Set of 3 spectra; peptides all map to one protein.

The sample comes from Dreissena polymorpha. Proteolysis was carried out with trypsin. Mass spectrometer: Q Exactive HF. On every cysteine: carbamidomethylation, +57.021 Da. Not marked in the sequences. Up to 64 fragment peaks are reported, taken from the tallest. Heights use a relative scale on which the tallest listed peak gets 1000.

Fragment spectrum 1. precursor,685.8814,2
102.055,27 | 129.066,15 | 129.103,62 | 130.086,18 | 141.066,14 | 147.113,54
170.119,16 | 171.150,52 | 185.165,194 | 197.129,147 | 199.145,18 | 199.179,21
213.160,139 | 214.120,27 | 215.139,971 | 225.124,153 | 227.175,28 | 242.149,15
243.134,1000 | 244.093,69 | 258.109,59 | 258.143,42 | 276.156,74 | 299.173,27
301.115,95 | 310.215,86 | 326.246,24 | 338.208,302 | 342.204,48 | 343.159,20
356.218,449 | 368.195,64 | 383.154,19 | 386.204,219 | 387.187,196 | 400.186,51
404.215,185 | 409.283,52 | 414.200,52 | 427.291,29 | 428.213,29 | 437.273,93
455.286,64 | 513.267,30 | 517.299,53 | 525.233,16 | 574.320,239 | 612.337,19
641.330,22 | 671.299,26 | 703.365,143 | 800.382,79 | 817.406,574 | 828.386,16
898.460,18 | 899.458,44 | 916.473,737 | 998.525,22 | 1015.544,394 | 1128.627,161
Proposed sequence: ELLVVNEGIQEK
Confidence in the match: near certain, 99%
Assignments: 147.113 y1 | 276.156 y2 | 404.215 y3 | 517.299 y4 | 574.320 y5 | 703.365 y6 | 817.406 y7 | 916.473 y8 | 1015.544 y9 | 1128.627 y10 | 243.134 b2 | 356.218 b3 | 455.286 b4 | 129.103 y1-H2O | 130.086 y1-NH3 | 258.143 y2-H2O | 386.204 y3-H2O | 387.187 y3-NH3 | 800.382 y7-NH3 | 898.460 y8-H2O | 998.525 y9-NH3 | 225.124 b2-H2O | 338.208 b3-H2O | 437.273 b4-H2O | 102.055 a1 | 215.139 a2 | 427.291 a4 | 171.150 internal VV-CO | 185.165 internal LV-CO | 199.145 internal VV | 199.179 internal LL-CO | 213.160 internal LV | 214.120 internal VN | 227.175 internal LL | 242.149 internal IQ | 244.093 internal NE | 258.109 internal QE | 299.173 internal GIQ | 301.115 internal NEG | 326.246 internal LLV | 400.186 internal VNEG | 414.200 internal NEGI | 428.213 internal EGIQ

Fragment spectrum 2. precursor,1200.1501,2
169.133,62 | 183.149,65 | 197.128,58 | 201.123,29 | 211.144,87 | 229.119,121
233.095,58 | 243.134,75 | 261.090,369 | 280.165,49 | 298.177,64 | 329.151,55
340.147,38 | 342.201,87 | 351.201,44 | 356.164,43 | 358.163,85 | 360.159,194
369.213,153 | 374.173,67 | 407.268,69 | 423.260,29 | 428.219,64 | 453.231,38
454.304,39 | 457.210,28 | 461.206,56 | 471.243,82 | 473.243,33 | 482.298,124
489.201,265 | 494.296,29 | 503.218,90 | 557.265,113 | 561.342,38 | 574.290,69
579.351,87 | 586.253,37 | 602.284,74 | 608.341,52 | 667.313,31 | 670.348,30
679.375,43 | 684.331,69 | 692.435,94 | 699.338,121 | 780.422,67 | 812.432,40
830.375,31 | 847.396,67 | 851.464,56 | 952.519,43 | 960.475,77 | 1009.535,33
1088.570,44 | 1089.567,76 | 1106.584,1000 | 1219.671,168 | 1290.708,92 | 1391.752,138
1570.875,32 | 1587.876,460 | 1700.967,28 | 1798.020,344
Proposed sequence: MEVELPLPVTALPGTATANAYIK
Confidence in the match: near certain, 99%
Assignments: 423.260 y3 | 494.296 y4 | 608.341 y5 | 679.375 y6 | 780.422 y7 | 851.464 y8 | 952.519 y9 | 1009.535 y10 | 1106.584 y11 | 1219.671 y12 | 1290.708 y13 | 1391.752 y14 | 1587.876 y16 | 1700.967 y17 | 1798.020 y18 | 261.090 b2 | 360.159 b3 | 489.201 b4 | 602.284 b5 | 699.338 b6 | 812.432 b7 | 1088.570 y11-H2O | 1089.567 y11-NH3 | 233.095 a2 | 461.206 a4 | 574.290 a5 | 169.133 internal PV-CO | 183.149 internal LP-CO | 197.128 internal PV | 201.123 internal VT | 211.144 internal LP | 229.119 internal EV | 243.134 internal EL | 280.165 internal PVT-H2O | 298.177 internal PVT | 342.201 internal VEL | 358.163 internal EVE | 369.213 internal PVTA | 407.268 internal PLPV | 471.243 internal EVEL | 482.298 internal PVTAL | 579.351 internal PLPVTA

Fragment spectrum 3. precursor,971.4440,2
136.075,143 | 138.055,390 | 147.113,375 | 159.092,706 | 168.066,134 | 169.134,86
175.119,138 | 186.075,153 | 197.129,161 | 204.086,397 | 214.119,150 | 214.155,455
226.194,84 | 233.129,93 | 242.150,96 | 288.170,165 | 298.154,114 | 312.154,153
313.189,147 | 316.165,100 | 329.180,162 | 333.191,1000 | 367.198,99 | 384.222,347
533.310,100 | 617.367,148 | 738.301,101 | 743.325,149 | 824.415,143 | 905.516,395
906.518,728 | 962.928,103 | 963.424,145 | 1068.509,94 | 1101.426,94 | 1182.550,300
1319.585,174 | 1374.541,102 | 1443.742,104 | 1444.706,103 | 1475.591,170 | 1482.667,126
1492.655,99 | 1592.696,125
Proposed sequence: QISMYHNEDGSFTVWK
Confidence in the match: near certain, 99%
Assignments: 147.113 y1 | 333.191 y2 | 533.310 y4 | 824.415 y7 | 1068.509 y9 | 1182.550 y10 | 1319.585 y11 | 1482.667 y12 | 242.150 b2 | 329.180 b3 | 316.165 y2-NH3 | 312.154 b3-NH3 | 743.325 b6-NH3 | 1101.426 b9-NH3 | 1592.696 b14-NH3 | 214.155 a2 | 962.928 prec-NH3(2+) | 136.075 Y immonium | 159.092 W immonium | 963.424 prec-NH3(2+) M+1

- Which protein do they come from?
  Alpha-2-macroglobulin domain-containing protein (DPMN_187017, A0A9D4DPQ8).

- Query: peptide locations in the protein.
  ELLVVNEGIQEK (528-539), MEVELPLPVTALPGTATANAYIK (577-599), QISMYHNEDGSFTVWK (667-682).

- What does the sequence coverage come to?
  Coverage by residue: 51 of 946 (5%).